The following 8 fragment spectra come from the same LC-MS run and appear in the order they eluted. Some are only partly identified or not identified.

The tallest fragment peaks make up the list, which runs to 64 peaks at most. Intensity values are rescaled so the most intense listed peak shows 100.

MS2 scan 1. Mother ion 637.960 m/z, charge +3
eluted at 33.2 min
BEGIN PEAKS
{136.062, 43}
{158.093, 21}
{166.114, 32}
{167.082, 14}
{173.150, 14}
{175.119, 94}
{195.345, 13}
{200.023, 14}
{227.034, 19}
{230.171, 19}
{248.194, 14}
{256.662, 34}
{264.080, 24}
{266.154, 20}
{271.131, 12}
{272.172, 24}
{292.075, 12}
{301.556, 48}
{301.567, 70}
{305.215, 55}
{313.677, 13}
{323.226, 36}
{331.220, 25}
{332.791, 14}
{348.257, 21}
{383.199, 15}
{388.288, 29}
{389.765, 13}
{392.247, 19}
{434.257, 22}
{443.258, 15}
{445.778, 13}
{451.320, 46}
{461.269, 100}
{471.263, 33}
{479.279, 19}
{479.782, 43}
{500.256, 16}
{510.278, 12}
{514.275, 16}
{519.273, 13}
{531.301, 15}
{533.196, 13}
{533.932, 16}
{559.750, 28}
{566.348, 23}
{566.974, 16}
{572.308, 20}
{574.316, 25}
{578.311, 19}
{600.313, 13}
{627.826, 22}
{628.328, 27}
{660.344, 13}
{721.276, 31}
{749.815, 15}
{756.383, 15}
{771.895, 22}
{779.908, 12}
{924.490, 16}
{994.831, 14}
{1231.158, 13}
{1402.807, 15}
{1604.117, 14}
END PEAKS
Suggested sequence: (+304.21)-SS(+79.97)PSEVS(+79.97)LEAERR picked at isotope +1
Assignment confidence: 60%
Could also be: (+304.21)-SSPS(+79.97)EVS(+79.97)LEAERR picked at isotope +1 [20%]; another sequence or form [20%]
Matched peaks for the leading candidate: {"158.093": "y1-NH3", "166.114": "y2++", "175.119": "y1", "266.154": "y4++", "305.215": "tag ion", "331.220": "y2", "392.247": "b1", "461.269": "b2-H3PO4", "471.263": "y8-H3PO4++", "514.275": "y4-NH3", "531.301": "y4", "627.826": "y11-H3PO4++", "628.328": "y11-H3PO4++ M+1", "660.344": "y5"}

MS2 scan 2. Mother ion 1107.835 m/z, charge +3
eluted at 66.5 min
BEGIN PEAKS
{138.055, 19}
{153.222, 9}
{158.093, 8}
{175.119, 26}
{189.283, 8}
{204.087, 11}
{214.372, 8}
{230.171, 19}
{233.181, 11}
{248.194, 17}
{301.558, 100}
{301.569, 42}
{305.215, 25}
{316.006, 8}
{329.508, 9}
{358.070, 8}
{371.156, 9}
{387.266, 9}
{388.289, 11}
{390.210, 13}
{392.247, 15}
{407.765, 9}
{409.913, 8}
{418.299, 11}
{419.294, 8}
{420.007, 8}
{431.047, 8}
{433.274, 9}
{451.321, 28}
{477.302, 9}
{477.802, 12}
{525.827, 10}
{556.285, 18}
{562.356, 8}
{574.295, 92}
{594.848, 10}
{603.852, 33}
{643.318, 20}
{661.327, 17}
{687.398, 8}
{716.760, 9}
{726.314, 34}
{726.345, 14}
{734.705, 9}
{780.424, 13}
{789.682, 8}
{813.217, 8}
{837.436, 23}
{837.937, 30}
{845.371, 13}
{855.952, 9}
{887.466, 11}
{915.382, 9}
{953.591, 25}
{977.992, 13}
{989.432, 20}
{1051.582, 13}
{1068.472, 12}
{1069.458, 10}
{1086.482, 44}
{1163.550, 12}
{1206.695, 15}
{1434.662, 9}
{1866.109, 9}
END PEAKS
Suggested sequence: (+304.21)-SK(+304.21)EPSS(+79.97)PGTDDVFTPGSSDS(+79.97)PSSQR picked at isotope +1
Assignment confidence: 50%
Could also be: (+304.21)-SK(+304.21)EPSS(+79.97)PGTDDVFTPGSS(+79.97)DSPSSQR picked at isotope +1 [15%]; (+304.21)-SK(+304.21)EPS(+79.97)SPGTDDVFTPGSSDS(+79.97)PSSQR picked at isotope +1 [10%]; another sequence or form [25%]
Matched peaks for the leading candidate: {"158.093": "y1-NH3", "175.119": "y1", "305.215": "tag ion", "371.156": "int. PGTD", "390.210": "y3", "392.247": "b1", "477.302": "b3++", "477.802": "b3++ M+1", "525.827": "b4++", "556.285": "y5-H2O", "574.295": "y5", "603.852": "b6-H3PO4++", "643.318": "y6-H3PO4", "845.371": "y8-H3PO4", "953.591": "b3", "989.432": "y10-H3PO4", "1086.482": "y11-H3PO4", "1206.695": "b6-H3PO4"}

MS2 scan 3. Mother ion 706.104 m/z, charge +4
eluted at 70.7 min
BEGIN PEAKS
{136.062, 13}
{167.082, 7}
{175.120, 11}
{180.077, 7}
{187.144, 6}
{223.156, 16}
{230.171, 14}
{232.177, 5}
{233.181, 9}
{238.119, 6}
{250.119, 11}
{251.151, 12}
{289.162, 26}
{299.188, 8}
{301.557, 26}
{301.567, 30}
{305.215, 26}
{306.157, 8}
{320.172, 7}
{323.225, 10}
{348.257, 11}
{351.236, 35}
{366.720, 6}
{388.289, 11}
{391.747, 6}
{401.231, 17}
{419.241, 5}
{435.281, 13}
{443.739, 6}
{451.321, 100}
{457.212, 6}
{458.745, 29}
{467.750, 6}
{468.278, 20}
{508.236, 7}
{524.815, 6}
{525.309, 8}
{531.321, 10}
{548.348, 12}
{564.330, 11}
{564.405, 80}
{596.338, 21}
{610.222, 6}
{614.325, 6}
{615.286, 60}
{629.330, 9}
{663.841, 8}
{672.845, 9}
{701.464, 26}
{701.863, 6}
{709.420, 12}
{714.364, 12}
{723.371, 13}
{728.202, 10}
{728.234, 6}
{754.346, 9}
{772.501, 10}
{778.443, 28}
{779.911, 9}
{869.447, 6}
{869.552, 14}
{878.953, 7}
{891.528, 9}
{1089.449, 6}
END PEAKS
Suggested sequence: (+304.21)-SRPSS(+79.97)DLNNSTLQS(+79.97)PAHLK(+304.21) picked at isotope +1
Assignment confidence: 90%
Calculated monoisotopic mass: 2819.3865 Da
Matched peaks: {"223.156": "int. HL-CO", "251.151": "int. HL", "305.215": "tag ion", "306.157": "int. PAH", "351.236": "y3++", "366.720": "b4++", "401.231": "b5-H3PO4++", "419.241": "int. PAHL", "435.281": "y5++", "451.321": "y1", "458.745": "b6-H3PO4++", "531.321": "b2-NH3", "548.348": "b2", "564.405": "y2", "629.330": "b9-H3PO4++", "672.845": "b10-H3PO4++", "701.464": "y3", "723.371": "b11-H3PO4++", "772.501": "y4", "779.911": "b12-H3PO4++", "869.552": "y5"}

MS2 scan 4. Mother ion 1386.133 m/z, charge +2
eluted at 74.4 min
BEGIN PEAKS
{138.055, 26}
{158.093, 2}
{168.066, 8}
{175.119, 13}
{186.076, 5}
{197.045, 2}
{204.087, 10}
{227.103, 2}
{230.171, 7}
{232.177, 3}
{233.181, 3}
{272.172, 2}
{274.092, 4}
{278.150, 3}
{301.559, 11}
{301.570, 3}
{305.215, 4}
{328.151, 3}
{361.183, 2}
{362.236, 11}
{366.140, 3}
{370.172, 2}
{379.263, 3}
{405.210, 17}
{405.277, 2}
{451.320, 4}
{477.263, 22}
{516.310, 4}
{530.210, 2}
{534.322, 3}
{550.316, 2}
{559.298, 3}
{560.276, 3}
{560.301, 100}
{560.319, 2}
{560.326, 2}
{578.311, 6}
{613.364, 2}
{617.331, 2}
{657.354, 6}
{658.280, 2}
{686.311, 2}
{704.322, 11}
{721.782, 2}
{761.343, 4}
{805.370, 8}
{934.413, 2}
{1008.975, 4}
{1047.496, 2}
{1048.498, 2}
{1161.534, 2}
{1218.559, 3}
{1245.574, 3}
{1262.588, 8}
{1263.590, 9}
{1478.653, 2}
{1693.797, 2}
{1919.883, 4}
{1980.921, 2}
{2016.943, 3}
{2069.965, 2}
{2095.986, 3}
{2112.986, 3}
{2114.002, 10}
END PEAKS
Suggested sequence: (+304.21)-GDT(+79.97)PPPETITDTNLETPSDTER picked at isotope +1
Assignment confidence: 70%
Could also be: (+304.21)-GDT(+79.97)PPPETITDTN(+0.98)LETPSDTER [25%]
Matched peaks for the leading candidate: {"158.093": "y1-NH3", "175.119": "y1", "227.103": "int. PE", "305.215": "tag ion", "328.151": "int. PET", "362.236": "b1", "405.210": "y3", "477.263": "b2", "530.210": "int. PSDTE", "560.301": "b3-H3PO4", "657.354": "b4-H3PO4", "658.280": "b3", "686.311": "y6-H2O", "704.322": "y6", "805.370": "y7", "934.413": "y8", "1047.496": "y9", "1048.498": "y9 M+1", "1161.534": "y10", "1262.588": "y11", "1263.590": "y11 M+1", "1478.653": "y13", "2095.986": "y19-NH3", "2112.986": "y19", "2114.002": "y19 M+1"}

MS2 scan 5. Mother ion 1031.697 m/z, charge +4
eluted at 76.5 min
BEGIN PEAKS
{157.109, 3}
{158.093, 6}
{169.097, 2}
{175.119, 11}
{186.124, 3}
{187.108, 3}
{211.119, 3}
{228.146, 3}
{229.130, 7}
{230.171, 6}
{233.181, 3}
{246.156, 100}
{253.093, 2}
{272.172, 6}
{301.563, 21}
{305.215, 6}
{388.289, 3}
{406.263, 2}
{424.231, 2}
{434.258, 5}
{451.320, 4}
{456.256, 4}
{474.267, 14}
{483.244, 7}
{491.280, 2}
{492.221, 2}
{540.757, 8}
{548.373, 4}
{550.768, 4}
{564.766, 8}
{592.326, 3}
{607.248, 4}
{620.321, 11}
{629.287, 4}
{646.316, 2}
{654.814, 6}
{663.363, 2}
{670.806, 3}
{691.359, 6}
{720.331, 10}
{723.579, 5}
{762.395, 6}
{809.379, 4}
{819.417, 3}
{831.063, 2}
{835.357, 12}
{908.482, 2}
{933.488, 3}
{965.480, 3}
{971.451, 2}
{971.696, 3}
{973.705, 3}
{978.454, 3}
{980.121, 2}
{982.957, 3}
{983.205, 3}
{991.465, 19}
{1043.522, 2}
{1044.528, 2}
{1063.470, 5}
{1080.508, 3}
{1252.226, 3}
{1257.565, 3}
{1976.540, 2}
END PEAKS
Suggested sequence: (+304.21)-EGEAAGGDHET(+79.97)ES(+79.97)TSDK(+304.21)ETDIDDRYGDLDAR picked at isotope +1
Assignment confidence: 30%
Could also be: (+304.21)-EGEAAGGDHET(+79.97)ESTS(+79.97)DK(+304.21)ETDIDDRYGDLDAR picked at isotope +1 [30%]; (+304.21)-EGEAAGGDHET(+79.97)EST(+79.97)SDK(+304.21)ETDIDDRYGDLDAR picked at isotope +1 [20%]; (+304.21)-EGEAAGGDHETES(+79.97)TS(+79.97)DK(+304.21)ETDIDDRYGDLDAR picked at isotope +1 [5%]; another sequence or form [15%]
Matched peaks for the leading candidate: {"157.109": "y1-H2O", "158.093": "y1-NH3", "175.119": "y1", "228.146": "y2-H2O", "229.130": "y2-NH3", "246.156": "y2", "253.093": "int. DH", "305.215": "tag ion", "406.263": "a1", "434.258": "b1", "456.256": "y4-H2O", "474.267": "y4", "483.244": "y8++", "491.280": "b2", "492.221": "int. DRYG", "540.757": "y9++", "564.766": "b9++", "592.326": "a3", "620.321": "b3", "629.287": "b10++", "646.316": "y6", "654.814": "y11++", "663.363": "a4", "670.806": "b11-H3PO4++", "691.359": "b4", "762.395": "b5", "809.379": "y7", "819.417": "b6", "965.480": "y8", "991.465": "b8", "1043.522": "y15++", "1080.508": "y9", "1257.565": "b10"}

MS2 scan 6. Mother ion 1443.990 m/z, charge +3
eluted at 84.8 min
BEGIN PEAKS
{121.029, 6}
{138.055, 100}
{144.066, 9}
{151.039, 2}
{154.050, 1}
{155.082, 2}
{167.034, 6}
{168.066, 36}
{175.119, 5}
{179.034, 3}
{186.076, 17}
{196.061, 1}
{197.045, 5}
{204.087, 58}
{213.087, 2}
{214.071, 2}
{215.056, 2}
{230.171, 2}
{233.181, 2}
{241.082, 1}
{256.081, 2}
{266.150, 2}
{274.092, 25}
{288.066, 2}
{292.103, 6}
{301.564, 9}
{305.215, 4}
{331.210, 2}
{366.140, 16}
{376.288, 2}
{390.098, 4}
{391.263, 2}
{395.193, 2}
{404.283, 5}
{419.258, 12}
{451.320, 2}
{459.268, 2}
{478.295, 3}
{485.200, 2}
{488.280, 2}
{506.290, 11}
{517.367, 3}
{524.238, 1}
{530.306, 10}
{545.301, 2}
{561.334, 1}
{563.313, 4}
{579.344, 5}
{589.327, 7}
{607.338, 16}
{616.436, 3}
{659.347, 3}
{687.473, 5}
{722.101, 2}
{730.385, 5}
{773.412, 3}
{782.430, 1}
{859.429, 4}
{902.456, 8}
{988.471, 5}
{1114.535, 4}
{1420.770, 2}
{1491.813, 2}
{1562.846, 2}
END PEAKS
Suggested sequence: (+304.21)-NSTPS(+79.97)EPDSGQGPPAEEEEGEEEAAK(+304.21)EEAEAQGVR picked at isotope +1
Assignment confidence: 90%
Calculated monoisotopic mass: 4327.9375 Da
Matched peaks: {"175.119": "y1", "266.150": "int. PPA", "305.215": "tag ion", "331.210": "y3", "391.263": "a1", "395.193": "int. PPAE", "419.258": "b1", "459.268": "y4", "478.295": "a2", "485.200": "int. PDSGQ", "488.280": "b2-H2O", "506.290": "b2", "524.238": "int. PPAEE", "530.306": "y5", "579.344": "a3", "589.327": "b3-H2O", "607.338": "b3", "659.347": "y6", "730.385": "y7", "773.412": "b5-H3PO4", "859.429": "y8", "902.456": "b6-H3PO4", "988.471": "y9", "1114.535": "b8-H3PO4", "1420.770": "y10", "1491.813": "y11", "1562.846": "y12"}

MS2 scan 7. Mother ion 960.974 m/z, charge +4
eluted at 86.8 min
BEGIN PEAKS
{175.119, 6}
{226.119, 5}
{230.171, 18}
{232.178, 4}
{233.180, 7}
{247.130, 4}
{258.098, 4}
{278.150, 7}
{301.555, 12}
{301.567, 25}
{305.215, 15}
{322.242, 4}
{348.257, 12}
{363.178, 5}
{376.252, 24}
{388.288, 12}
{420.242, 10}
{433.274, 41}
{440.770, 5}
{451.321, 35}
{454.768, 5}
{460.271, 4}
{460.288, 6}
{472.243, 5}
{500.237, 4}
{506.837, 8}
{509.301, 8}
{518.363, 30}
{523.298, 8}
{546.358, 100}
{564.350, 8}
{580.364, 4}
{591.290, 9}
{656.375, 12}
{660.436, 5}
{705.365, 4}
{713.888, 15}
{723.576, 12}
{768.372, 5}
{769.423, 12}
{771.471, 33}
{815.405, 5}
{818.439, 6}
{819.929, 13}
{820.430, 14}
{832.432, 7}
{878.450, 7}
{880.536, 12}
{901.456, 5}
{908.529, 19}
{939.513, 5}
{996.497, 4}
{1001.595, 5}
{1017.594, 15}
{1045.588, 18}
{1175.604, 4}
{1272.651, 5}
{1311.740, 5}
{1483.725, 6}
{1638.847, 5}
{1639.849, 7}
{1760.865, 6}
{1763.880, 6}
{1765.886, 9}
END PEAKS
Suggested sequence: (+304.21)-AGIPQHHPPM(+15.99)AQN(+0.98)LQYPDDS(+79.97)DDEK(+304.21)K(+304.21)
Assignment confidence: 45%
Could also be: (+304.21)-AGIPQHHPPM(+15.99)AQ(+0.98)NLQYPDDS(+79.97)DDEK(+304.21)K(+304.21) [20%]; (+304.21)-AGIPQHHPPM(+15.99)AQNLQ(+0.98)YPDDS(+79.97)DDEK(+304.21)K(+304.21) [15%]; (+304.21)-AGIPQHHPPM(+15.99)AQNLQYPDDS(+79.97)DDEK(+304.21)K(+304.21) picked at isotope +1 [5%]
Matched peaks for the leading candidate: {"226.119": "int. PQ", "305.215": "tag ion", "348.257": "a1", "363.178": "int. PQH", "376.252": "b1", "433.274": "b2", "451.321": "y1", "454.768": "b6++", "500.237": "int. PQHH", "506.837": "y3++", "518.363": "a3", "523.298": "b7++", "546.358": "b3", "564.350": "y4++", "656.375": "y6-H3PO4++", "705.365": "y6++", "713.888": "y7-H3PO4++", "771.471": "b5", "819.929": "y9-H3PO4++", "820.430": "y9-H3PO4++ M+1", "880.536": "a6", "901.456": "y10-H3PO4++", "908.529": "b6", "1017.594": "a7", "1045.588": "b7", "1311.740": "y6-H3PO4", "1638.847": "y9-H3PO4", "1639.849": "y9-H3PO4 M+1"}

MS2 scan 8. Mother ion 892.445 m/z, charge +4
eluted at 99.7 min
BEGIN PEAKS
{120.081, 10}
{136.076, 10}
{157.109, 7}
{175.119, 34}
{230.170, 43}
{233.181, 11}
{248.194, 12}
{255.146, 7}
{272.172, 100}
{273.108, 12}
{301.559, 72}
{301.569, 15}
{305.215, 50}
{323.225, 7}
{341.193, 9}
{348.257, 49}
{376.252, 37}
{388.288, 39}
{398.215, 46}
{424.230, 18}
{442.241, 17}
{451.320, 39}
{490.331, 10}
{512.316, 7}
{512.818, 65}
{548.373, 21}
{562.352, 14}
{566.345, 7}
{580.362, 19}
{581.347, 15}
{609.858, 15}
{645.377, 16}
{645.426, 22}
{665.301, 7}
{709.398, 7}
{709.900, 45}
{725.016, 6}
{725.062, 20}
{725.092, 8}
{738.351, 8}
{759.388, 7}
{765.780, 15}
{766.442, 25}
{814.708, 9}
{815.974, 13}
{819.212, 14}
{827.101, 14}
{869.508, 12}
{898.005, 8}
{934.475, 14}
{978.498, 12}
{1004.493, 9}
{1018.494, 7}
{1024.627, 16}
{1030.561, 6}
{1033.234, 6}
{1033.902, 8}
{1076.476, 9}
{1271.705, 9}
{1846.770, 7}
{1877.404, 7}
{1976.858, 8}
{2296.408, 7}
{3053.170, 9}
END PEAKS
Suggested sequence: (+304.21)-AK(+304.21)TDHGAEIVYK(+304.21)S(+79.97)PVVS(+79.97)GDTS(+79.97)PR
Assignment confidence: 70%
Could also be: (+304.21)-AK(+304.21)TDHGAEIVY(+79.97)K(+304.21)SPVVS(+79.97)GDTS(+79.97)PR [20%]
Matched peaks for the leading candidate: {"136.076": "imm Y", "157.109": "y1-H2O", "175.119": "y1", "255.146": "y2-NH3", "272.172": "y2", "305.215": "tag ion", "341.193": "y3-H3PO4", "348.257": "a1", "376.252": "b1", "442.241": "y4-H3PO4", "512.818": "b4++", "581.347": "b5++", "609.858": "b6++", "645.377": "b7++", "709.900": "b8++", "766.442": "b9++", "815.974": "b10++", "1024.627": "b4", "1076.476": "y10-H3PO4"}

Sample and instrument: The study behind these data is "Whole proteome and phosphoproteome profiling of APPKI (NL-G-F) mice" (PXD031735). This sample is of Mus musculus origin. Experimental condition: material: brain. Peptides were produced with trypsin as the protease. Acquisition details: instrument Q Exactive HF, fragmentation HCD.